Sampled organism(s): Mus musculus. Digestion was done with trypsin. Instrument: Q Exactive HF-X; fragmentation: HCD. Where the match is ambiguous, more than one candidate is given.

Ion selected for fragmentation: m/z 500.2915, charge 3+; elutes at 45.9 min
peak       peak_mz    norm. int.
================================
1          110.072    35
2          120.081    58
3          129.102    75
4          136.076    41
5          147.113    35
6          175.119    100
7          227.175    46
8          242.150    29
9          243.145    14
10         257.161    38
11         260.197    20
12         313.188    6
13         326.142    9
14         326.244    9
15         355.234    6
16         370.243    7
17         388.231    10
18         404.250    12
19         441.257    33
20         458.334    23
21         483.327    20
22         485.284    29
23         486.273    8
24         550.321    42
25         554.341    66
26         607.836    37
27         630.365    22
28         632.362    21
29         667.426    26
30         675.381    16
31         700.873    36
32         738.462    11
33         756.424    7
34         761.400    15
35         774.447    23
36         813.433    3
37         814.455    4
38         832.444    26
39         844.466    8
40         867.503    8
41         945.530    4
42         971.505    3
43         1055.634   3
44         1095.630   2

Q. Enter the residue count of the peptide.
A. 13 residues long.

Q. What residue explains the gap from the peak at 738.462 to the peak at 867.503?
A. For a gap of 129.041, the match is glutamate (E), with residue mass 129.043.

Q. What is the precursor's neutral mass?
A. 1497.853 Da = 3 × (m/z − 1.00728).

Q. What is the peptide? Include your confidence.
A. NRVAILAELDKEK (0.99)

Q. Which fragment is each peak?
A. 129.102 y1-H2O | 147.113 y1 | 404.250 y3 | 441.257 b4 | 554.341 b5 | 632.362 y5 | 667.426 b6 | 738.462 b7 | 761.400 y6 | 832.444 y7 | 867.503 b8 | 945.530 y8

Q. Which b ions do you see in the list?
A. b4, b5, b6, b7 and b8.

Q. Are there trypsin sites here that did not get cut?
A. Cleavage was missed after R2 and K11, for a total of 2.